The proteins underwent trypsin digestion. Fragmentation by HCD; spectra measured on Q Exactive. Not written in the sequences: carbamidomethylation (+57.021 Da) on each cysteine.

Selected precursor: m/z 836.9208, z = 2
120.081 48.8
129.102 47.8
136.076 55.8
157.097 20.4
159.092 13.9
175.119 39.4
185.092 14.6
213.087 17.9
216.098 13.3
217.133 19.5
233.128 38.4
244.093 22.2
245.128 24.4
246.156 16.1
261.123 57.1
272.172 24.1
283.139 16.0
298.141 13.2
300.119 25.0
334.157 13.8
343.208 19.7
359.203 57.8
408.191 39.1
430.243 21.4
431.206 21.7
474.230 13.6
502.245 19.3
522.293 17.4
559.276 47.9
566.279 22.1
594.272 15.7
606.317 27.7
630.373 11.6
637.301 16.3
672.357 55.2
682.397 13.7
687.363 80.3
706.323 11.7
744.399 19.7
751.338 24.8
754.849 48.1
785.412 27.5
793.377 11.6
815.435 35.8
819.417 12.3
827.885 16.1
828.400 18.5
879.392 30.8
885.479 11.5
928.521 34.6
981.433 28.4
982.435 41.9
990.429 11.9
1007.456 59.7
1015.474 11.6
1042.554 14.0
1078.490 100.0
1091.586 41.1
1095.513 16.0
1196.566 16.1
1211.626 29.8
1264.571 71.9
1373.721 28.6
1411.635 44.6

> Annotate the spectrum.
175.119 is y1 +R, 246.156 is y2 +A, 343.208 is y3 +P, 430.243 is y4 +S, 744.399 is y7 +NSL, 815.435 is y8 +A, 928.521 is y9 +I, 1091.586 is y10 +Y, 1373.721 is y13 +PGQ, 687.363 is y13++, 185.092 is b2 +SP, 300.119 is b3 +D, 157.097 is a2, 828.400 is prec-NH3++, 283.139 is PGQ internal, 136.076 is imm. Y

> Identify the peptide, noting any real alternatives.
SPDPGQYIANSLSPAR
Probability: 0.99
Close rivals: none